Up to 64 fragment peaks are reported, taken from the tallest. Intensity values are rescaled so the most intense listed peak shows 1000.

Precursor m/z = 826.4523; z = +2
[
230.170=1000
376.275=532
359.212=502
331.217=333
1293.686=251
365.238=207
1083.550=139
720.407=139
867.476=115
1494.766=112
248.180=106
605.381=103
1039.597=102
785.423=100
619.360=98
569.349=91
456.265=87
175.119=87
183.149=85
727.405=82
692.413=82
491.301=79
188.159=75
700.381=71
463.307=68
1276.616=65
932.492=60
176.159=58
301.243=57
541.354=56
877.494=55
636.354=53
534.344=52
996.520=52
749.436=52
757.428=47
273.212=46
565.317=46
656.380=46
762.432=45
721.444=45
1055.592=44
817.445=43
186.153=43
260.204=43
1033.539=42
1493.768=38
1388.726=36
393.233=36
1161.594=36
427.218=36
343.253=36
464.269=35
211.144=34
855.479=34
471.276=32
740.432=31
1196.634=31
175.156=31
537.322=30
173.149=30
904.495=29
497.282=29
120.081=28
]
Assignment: [TMT6plex]-EPISEFTQDK[TMT6plex]
Confidence in the match: 0.99
PTMs: a TMT 6/10/11-plex tag on the N-terminus and a TMT 6/10/11-plex tag on K10 | Theoretical neutral mass: 1650.8870 Da | Error: +1.8 ppm | Bonds covered: 9 of 9 | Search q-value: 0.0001 | Protein's organism: Drosophila melanogaster
Fragment matches:
F immonium	120.08
int PI-CO	183.15
int PI	211.14
whole tag	230.17
a1	331.22
b1	359.21
y1	376.28
int PISE	427.22
b2	456.27
y2	491.30
a3	541.35
b3	569.35
y3	619.36
b4	656.38
y4	720.41
a5	757.43
b5	785.42
parent-H2O++	817.45
y5	867.48
a6	904.50
b6	932.49
y6	996.52
b7	1033.54
y7	1083.55
b8	1161.59
y8	1196.63
b9	1276.62
y9	1293.69

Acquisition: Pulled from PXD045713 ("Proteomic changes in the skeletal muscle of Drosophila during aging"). The sample was prepared from Drosophila melanogaster. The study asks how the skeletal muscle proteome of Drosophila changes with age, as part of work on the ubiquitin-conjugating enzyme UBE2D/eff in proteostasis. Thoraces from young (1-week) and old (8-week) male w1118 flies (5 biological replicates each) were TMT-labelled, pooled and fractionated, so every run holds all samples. Sample details: run type: fraction series; strain: w1118; material: thorax (skeletal muscle), male; mixed conditions: age 1 week and 8 weeks; fraction: 6. The sample was digested using trypsin. Tandem mass spectra were obtained on Orbitrap Fusion by means of HCD fragmentation.